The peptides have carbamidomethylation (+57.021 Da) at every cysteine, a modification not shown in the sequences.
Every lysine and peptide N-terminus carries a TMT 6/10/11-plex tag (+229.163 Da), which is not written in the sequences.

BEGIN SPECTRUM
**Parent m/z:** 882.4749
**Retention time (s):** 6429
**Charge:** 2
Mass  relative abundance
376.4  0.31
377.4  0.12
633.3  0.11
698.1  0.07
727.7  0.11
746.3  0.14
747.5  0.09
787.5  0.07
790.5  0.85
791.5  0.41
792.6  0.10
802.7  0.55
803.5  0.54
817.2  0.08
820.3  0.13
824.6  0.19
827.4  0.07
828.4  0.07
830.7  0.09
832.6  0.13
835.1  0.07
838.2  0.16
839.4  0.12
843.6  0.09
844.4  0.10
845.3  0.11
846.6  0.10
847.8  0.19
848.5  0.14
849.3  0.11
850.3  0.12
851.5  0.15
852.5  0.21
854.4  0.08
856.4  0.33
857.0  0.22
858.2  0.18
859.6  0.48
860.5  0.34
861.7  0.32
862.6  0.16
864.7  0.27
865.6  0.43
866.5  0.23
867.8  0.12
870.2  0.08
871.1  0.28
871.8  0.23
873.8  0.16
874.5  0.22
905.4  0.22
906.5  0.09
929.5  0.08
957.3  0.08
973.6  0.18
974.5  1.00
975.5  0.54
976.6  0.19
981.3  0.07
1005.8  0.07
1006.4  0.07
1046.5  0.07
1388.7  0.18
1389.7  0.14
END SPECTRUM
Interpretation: CNEIIN[+0.9840]WLDK - 95%
PTMs: deamidation on N6; Matched intensity: 38%; Cleavages seen: 5 of 9; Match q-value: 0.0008; Source protein: Heat shock cognate 71 kDa protein (HSPA8, P11142); Stretches of unproven order: C1-E3, W7-D9
Identified fragments: 376.4 y(1)+; 790.5 y(4)+; 905.4 y(5)+; 633.3 b(3)+; 746.3 b(4)+; 859.6 b(5)+; 974.5 b(6)+; 1388.7 b(9)+; 957.3 b(6)-NH3+; 747.5 b(4)+ iso1; 791.5 y(4)+ iso1; 860.5 b(5)+ iso1; 906.5 y(5)+ iso1; 975.5 b(6)+ iso1; 1389.7 b(9)+ iso1

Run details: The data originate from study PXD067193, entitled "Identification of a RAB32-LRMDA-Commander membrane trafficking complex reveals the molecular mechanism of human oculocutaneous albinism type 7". The material is from Homo sapiens. Sample conditions: material: GFP-trap pulldown from cultured cells; treatment: GFP-trap pull-down; method: TMT 10plex, high-pH fractionated, SPS-MS3, Proteome Discoverer result file. The protease used was trypsin. Dissociation method: CID. Fragments were measured at unit resolution, so match them within 0.5 m/z.